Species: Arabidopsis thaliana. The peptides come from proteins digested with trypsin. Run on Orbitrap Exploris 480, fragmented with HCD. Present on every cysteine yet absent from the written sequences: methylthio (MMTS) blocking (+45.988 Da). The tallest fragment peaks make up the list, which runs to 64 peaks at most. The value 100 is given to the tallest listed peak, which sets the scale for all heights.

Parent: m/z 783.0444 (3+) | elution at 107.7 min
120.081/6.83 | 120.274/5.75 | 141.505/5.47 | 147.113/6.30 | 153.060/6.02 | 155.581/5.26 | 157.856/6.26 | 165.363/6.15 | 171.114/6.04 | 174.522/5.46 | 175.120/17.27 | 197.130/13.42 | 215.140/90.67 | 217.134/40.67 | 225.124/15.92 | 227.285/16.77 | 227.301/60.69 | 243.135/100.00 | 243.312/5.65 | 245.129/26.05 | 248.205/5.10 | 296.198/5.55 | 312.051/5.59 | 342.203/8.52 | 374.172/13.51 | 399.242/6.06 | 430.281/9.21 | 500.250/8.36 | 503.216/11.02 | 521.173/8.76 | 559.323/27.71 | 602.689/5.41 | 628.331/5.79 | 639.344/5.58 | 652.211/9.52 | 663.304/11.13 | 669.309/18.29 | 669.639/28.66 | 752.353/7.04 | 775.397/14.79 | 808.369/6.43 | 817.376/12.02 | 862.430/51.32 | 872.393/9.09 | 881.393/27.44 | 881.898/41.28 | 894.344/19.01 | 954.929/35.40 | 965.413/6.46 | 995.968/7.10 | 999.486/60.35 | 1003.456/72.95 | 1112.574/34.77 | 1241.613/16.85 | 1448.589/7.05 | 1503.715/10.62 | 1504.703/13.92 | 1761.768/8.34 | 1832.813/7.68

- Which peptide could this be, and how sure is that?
  ELVPFEECLELHSTDEGVVR
Estimated confidence: very likely, 90%
Other contenders: none

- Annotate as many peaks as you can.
  imm F (120.08), y1 (175.12), internal-VP (197.13), a2 (215.14), internal-PF-CO (217.13), b2-H2O (225.12), b2 (243.14), internal-PF (245.13), b3 (342.20), internal-PFE (374.17), y4 (430.28), y9(2+) (500.25), internal-PFEE (503.22), internal-EECL (521.17), y5 (559.32), internal-PFEEC (652.21), y17(3+) (669.31), y17(3+) 13C (669.64), y13(2+) (752.35), y7 (775.40), y14-NH3(2+) (808.37), y8 (862.43), y15-H2O(2+) (872.39), y15(2+) (881.39), y15(2+) 13C (881.90), y16(2+) (954.93), y9 (999.49), y17(2+) (1003.46), y10 (1112.57), y11 (1241.61), y13 (1503.72), y15 (1761.77)